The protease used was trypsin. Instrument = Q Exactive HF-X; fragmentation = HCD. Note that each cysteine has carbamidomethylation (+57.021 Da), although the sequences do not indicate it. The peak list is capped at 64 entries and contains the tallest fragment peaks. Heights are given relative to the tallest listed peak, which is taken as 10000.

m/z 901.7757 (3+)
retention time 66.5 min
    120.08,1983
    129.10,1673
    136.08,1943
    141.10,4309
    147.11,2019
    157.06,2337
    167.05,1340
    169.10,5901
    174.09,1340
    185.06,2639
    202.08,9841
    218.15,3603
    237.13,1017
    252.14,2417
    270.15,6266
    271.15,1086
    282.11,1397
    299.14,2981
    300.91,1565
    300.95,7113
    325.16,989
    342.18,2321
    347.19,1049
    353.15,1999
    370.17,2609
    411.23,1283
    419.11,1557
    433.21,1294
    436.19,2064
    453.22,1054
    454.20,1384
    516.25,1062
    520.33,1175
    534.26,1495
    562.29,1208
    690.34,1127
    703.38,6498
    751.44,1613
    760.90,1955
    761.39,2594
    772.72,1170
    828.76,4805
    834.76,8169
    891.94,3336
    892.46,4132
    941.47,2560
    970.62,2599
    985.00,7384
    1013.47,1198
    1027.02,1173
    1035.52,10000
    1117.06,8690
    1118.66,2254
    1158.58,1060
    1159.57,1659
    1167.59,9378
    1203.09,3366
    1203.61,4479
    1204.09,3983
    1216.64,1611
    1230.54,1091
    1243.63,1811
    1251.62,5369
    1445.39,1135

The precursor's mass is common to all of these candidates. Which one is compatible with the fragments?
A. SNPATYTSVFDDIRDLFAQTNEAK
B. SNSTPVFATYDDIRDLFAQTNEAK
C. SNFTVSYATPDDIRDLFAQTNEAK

Best fit: A
Matched b and y ions stand at 19 for A, 10 for B and 10 for C.

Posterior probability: 0.90
Identified fragments: 120.08 F immonium, 129.10 y1-H2O, 136.08 Y immonium, 141.10 internal PA-CO, 147.11 y1, 169.10 internal PA, 174.09 a2, 185.06 b2-NH3, 202.08 b2, 218.15 y2, 252.14 internal PAT-H2O, 270.15 internal PAT, 271.15 a3, 282.11 b3-NH3, 299.14 b3, 342.18 a4, 347.19 y3, 353.15 b4-NH3, 370.17 b4, 433.21 internal PATY, 453.22 b5-H2O, 454.20 b5-NH3, 534.26 internal PATYT, 562.29 y5, 690.34 y6, 703.38 y12^2, 760.90 y13^2, 761.39 y7, 834.76 y22^3, 891.94 y15^2, 941.47 y16^2, 985.00 y17^2, 1027.02 y18-NH3^2, 1035.52 y18^2, 1117.06 y19^2, 1158.58 y20-H2O^2, 1167.59 y20^2, 1203.09 y21^2, 1251.62 y22^2